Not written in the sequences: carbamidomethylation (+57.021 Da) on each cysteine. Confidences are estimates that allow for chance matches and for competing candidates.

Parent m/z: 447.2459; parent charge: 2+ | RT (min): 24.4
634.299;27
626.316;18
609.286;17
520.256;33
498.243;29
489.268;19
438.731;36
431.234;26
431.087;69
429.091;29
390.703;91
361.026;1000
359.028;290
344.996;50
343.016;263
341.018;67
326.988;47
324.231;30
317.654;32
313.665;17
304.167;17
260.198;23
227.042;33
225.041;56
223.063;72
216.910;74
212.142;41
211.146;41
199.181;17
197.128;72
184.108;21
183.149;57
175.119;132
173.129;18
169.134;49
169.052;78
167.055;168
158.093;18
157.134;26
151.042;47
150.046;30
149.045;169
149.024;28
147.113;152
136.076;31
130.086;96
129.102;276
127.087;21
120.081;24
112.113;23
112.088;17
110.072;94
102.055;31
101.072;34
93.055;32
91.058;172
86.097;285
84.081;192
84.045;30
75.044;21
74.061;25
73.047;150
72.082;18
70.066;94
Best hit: (+26.02)-LGAHDNLK
Assignment confidence: 55%
Competing matches: something unlisted (confidence 45%)
Precursor neutral mass: 892.477 Da
Marked peaks: 84.081 K-NH3 immonium | 86.097 L/I immonium | 110.072 H immonium | 112.113 a1+ | 129.102 y1-H2O+ | 130.086 y1-NH3+ | 147.113 y1+ | 169.134 a2+ | 197.128 b2+ | 260.198 y2+ | 313.665 y5++ | 317.654 b6++ | 438.731 p-NH3++ | 489.268 y4+ | 520.256 b5+ | 626.316 y5+ | 634.299 b6+

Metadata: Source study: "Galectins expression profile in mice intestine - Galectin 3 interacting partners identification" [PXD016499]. Sample species: Mus musculus. The sample: strain: C57BL/6; material: jejunum enterocytes. Cleavage enzyme: trypsin. The spectra were recorded with HCD fragmentation.